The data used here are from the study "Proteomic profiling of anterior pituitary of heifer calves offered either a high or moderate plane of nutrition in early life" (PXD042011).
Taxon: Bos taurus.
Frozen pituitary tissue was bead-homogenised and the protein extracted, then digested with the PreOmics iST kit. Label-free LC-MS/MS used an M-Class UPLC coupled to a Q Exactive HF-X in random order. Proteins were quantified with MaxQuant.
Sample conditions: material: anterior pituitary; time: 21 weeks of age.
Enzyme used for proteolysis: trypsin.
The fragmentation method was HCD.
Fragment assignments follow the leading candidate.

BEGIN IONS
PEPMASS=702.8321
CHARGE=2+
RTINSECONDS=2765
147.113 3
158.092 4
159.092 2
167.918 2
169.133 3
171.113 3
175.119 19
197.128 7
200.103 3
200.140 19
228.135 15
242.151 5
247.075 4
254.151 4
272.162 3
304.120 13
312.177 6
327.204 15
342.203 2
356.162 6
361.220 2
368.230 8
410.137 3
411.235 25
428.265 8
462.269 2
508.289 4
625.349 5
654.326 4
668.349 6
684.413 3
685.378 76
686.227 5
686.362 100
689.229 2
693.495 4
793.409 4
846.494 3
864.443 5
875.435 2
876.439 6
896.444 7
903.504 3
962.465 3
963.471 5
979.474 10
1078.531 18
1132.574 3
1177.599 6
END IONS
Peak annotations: 175.12 is y1; 312.18 is y2; 654.33 is y5; 896.44 is y7; 247.08 is b2; 410.14 is b3; 158.09 is y1-NH3
Sequences that fit:
- MDYVEINIDHR (0.90)
Chemical formula: C60H93N17O20S; Intensity explained: 10%; Backbone bonds with an ion: 6 of 10; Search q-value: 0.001; Protein's organism: Bos taurus